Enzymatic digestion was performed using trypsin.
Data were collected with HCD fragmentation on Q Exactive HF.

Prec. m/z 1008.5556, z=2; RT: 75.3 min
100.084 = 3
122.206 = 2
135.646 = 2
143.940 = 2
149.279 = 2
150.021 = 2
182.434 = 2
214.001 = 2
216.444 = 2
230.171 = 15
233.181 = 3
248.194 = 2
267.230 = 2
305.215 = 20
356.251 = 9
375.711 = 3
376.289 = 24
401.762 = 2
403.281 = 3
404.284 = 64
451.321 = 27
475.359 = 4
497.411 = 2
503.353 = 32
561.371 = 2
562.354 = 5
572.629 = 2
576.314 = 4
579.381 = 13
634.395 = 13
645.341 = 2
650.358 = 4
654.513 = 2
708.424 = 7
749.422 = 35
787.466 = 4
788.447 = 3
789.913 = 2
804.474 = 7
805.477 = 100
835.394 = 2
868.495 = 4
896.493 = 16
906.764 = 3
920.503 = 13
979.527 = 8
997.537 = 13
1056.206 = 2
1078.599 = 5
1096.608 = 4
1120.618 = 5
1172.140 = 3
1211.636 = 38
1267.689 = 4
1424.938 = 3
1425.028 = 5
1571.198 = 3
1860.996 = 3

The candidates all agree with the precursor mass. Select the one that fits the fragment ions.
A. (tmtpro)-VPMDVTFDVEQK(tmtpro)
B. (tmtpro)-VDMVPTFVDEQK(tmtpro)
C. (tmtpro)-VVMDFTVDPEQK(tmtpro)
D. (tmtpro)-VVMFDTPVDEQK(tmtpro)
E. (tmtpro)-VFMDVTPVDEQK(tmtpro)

Answer: C ((tmtpro)-VVMDFTVDPEQK(tmtpro)). A count of matched b and y ions gives 4 for A, 7 for B, 15 for C, 9 for D and 7 for E.

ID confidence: confident, 99%
Annotated peaks: {"y1+": 451.321, "y2+": 579.381, "y3+": 708.424, "y4+": 805.477, "y5+": 920.503, "y7+": 1120.618, "y8+": 1267.689, "b1+": 404.284, "b2+": 503.353, "b3+": 634.395, "b4+": 749.422, "b5+": 896.493, "b6+": 997.537, "b7+": 1096.608, "b8+": 1211.636, "y2-H2O+": 561.371, "y2-NH3+": 562.354, "y4-H2O+": 787.466, "y4-NH3+": 788.447, "b6-H2O+": 979.527, "b7-H2O+": 1078.599, "a1+": 376.289, "a2+": 475.359, "a5+": 868.495, "intact tag": 305.215}